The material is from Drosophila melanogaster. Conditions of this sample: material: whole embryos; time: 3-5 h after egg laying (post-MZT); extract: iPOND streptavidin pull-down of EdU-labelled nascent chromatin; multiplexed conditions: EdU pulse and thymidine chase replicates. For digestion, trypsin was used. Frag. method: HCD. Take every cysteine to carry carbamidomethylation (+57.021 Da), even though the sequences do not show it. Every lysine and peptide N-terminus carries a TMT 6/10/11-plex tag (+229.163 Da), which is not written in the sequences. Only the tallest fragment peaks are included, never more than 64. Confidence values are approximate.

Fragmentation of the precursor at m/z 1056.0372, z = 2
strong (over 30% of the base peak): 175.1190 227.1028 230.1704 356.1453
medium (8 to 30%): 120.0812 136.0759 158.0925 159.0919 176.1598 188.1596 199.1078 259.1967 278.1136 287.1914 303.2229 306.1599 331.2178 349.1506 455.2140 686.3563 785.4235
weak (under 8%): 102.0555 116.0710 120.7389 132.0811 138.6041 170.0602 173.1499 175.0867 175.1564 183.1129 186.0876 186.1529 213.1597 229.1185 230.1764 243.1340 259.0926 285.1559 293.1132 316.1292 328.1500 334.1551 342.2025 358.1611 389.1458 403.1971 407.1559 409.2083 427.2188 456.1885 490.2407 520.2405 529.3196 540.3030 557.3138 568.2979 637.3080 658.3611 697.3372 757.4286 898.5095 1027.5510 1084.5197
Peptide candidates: {"TPEEVIEYNAVFWER": 0.99}
PTMs: only the fixed ones
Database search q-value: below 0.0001
Source protein: Chromatin-remodeling complex ATPase chain Iswi (Iswi, Q24368)
Residues: 831-845
Species: Drosophila melanogaster
Observed mass: 2110.060 Da
Order taken from the database: P2-E3, Y8-V11, W13-E14
Peak identities:
102.0555,immonium E
120.0812,immonium F
136.0759,immonium Y
158.0925,y1-NH3
159.0919,immonium W
175.1190,y1
230.1704,tag ion
285.1559,internal-NAV
303.2229,a1
331.2178,b1
342.2025,internal-EVI
349.1506,internal-YNA
356.1453,internal-PEE
358.1611,internal-EEV
389.1458,internal-EYN-H2O
407.1559,internal-EYN
455.2140,internal-PEEV
490.2407,y3
520.2405,internal-IEYN
529.3196,a3
557.3138,b3
568.2979,internal-PEEVI
637.3080,y4
658.3611,a4
686.3563,b4
697.3372,internal-PEEVIE
757.4286,a5
785.4235,b5
898.5095,b6
1027.5510,b7
1084.5197,y8